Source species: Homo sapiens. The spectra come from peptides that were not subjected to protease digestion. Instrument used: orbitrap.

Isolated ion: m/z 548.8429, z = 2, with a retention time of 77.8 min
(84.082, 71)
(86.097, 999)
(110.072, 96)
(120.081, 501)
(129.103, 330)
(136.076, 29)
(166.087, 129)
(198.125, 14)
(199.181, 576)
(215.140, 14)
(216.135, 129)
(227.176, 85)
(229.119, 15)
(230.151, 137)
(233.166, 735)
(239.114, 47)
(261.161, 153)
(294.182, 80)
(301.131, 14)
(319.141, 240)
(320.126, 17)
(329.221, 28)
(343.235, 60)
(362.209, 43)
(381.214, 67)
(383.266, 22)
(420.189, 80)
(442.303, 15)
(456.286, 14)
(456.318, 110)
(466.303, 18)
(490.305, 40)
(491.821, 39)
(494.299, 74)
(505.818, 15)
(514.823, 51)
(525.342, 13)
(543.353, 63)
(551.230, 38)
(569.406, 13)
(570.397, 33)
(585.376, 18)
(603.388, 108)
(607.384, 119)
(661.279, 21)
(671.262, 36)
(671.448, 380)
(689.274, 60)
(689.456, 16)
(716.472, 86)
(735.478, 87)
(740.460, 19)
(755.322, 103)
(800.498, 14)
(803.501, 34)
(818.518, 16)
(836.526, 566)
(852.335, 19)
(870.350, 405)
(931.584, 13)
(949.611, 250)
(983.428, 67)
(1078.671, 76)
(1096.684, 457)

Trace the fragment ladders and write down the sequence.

Precursor at m/z 548.8429 and 2+, hence neutral mass 1095.671 Da.

y ladder (C-terminus first), start = water + proton (19.018):
y1 166.087: +147.069 = F
y2 294.182: +128.095 = K
y3 381.214: +87.032 = S
y4 494.299: +113.085 = L/I
y5 607.384: +113.085 = L/I
y6 735.478: +128.094 = K
y7 836.526: +101.048 = T
y8 949.611: +113.085 = L/I
From the last y ion to the whole peptide (MH+): 147.07 = F

Reading from the N-terminal end, the b series starts at a proton (1.007):
b2 261.161: +260.154 = a gap, perhaps F + L/I
b3 362.209: +101.048 = T
b4 490.305: +128.096 = K
b5 603.388: +113.083 = L/I
b6 716.472: +113.084 = L/I
b7 803.501: +87.029 = S
Gap between the last b ion and the whole peptide (MH+, less water): 275.17 = a gap, perhaps F + K

Answer: the peptide is FITKIISKF, with calculated mass 1095.669 Da. The ladders do not distinguish L from I.

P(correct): 99%
Interpreted peaks: 84.082 imm K-NH3, 86.097 imm L/I, 120.081 imm F, 166.087 y1, 198.125 int SK-H2O, 215.140 int IT, 216.135 int SK, 230.151 int TK, 233.166 a2, 261.161 b2, 294.182 y2, 329.221 int ISK, 343.235 int ITK, 362.209 b3, 381.214 y3, 442.303 int KIIS, 456.318 int ITKI, 466.303 b8++, 490.305 b4, 494.299 y4, 585.376 b5-H2O, 603.388 b5, 607.384 y5, 716.472 b6, 735.478 y6, 803.501 b7, 818.518 y7-H2O, 836.526 y7, 949.611 y8, 1096.684 prec
Likely interfering peptide: IIDGFMTHY [z=2] - 227.176 b2, 319.141 y2, 420.189 y3, 551.230 y4, 755.322 y6, 870.350 y7, 983.428 y8